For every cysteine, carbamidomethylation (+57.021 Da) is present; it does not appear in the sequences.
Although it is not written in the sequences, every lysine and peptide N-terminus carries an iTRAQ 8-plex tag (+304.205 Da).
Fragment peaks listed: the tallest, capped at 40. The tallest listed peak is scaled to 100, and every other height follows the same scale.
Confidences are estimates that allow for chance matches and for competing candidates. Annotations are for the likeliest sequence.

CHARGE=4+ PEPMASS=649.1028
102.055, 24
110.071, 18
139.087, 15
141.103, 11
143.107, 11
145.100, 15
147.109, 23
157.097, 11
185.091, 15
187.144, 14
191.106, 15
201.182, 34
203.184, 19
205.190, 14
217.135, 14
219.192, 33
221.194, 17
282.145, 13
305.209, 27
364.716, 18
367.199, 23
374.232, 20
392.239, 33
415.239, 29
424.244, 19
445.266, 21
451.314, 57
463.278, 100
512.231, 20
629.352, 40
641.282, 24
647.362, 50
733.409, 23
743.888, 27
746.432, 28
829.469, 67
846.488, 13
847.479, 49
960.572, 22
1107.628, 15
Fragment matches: imm(E) 102.055, int. PS-CO 157.097, int. PS 185.091, int. PPS 282.145, cleaved tag 305.209, b1+ 392.239, y5-NH3++ 415.239, b2-H2O+ 445.266, y1+ 451.314, b2+ 463.278, int. PPSTE 512.231, b4-H2O+ 629.352, b4+ 647.362, y4+ 733.409, y11++ 743.888, b5+ 746.432, b6-H2O+ 829.469, y5+ 846.488, b6+ 847.479, b7+ 960.572, b8+ 1107.628
Peptide: SAPSVTLFPPSTEELNAN[Ammonia-loss]K
Confidence: 0.35
Also possible: SAPSVTLFPPSTEELN[Ammonia-loss]ANK (0.35); other (0.30)
Neutral mass: 2592.382 Da

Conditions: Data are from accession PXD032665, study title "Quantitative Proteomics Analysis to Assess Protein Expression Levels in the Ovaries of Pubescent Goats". Material from Capra hircus was analysed. Experimental condition: strain: Anhui white goat; material: ovary; itraq mix: prepubertal and pubertal ovaries. Proteins were cut into peptides with trypsin. Which instrument? Q Exactive HF.